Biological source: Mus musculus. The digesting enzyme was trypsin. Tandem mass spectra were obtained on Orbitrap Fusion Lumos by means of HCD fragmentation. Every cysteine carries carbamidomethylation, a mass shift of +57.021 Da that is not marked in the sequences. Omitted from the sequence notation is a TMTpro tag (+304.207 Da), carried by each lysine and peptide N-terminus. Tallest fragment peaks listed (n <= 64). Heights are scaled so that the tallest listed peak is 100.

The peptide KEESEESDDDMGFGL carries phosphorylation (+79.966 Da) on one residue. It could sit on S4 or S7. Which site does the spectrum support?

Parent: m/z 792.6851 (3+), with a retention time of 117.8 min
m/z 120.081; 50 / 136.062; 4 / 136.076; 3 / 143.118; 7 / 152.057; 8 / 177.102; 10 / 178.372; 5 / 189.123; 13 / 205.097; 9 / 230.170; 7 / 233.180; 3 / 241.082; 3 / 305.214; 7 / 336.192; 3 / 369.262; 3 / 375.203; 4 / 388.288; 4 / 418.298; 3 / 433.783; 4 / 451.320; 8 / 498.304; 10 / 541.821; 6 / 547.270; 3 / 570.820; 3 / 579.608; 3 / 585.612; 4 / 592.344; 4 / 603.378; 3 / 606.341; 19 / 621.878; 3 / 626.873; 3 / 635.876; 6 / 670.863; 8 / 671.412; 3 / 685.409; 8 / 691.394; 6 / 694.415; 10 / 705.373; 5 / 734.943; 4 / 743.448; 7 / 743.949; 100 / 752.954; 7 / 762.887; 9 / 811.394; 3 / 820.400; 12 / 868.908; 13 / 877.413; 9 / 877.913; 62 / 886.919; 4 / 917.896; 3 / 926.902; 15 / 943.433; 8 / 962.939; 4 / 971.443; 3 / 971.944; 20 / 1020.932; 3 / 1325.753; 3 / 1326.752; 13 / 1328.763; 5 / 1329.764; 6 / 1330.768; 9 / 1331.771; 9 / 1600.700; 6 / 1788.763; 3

With the modification on S7 there is a fit to b4++ at 541.821, b5++ at 606.341 and b6++ at 670.863; with it on S4 there is not. The position is S7, as in KEESEES(ph)DDDMGFGL.

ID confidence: 99%
Fragment annotation: 120.081: Imm-F | 177.102: int GF-CO | 189.123: y2 | 205.097: int GF | 305.214: whole tag | 336.192: y3 | 369.262: b1++ | 375.203: y4-H2O | 433.783: b2++ | 498.304: b3++ | 541.821: b4++ | 606.341: b5++ | 670.863: b6++ | 705.373: b7-H3PO4++ | 762.887: b8-H3PO4++ | 820.400: b9-H3PO4++ | 877.913: b10-H3PO4++ | 917.896: b10-H2O++ | 926.902: b10++ | 943.433: b11-H3PO4++ | 971.944: b12-H3PO4++ | 1020.932: b12++